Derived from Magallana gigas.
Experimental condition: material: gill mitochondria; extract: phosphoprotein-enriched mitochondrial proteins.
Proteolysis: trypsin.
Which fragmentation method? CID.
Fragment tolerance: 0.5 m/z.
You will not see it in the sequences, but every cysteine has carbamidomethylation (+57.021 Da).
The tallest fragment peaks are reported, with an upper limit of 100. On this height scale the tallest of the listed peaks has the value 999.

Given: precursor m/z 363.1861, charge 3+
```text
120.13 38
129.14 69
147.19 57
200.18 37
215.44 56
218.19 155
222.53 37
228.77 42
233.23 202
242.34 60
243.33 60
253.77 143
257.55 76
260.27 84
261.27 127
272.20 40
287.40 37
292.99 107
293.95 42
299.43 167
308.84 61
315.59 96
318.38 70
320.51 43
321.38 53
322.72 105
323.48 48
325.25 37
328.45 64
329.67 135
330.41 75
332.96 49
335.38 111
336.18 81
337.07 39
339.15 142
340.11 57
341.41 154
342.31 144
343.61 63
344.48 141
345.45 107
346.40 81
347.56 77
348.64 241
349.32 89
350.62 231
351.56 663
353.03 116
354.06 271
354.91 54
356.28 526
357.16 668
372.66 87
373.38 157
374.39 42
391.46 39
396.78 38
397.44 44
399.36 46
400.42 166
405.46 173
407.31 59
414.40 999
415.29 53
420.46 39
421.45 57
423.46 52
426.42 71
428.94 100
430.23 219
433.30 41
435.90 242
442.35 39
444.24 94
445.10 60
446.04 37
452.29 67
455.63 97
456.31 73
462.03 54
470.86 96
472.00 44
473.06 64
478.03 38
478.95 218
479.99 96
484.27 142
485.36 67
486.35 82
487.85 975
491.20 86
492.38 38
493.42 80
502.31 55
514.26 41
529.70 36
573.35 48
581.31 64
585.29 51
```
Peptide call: MQIDPELNK (0.80)
Neutral mass: 1086.536 Da
Fragment ions: {"147.19": "y1", "261.27": "y2", "478.95": "y8++", "260.27": "b2", "373.38": "b3", "585.29": "b5", "414.40": "b7++", "356.28": "y3-H2O or b3-NH3"}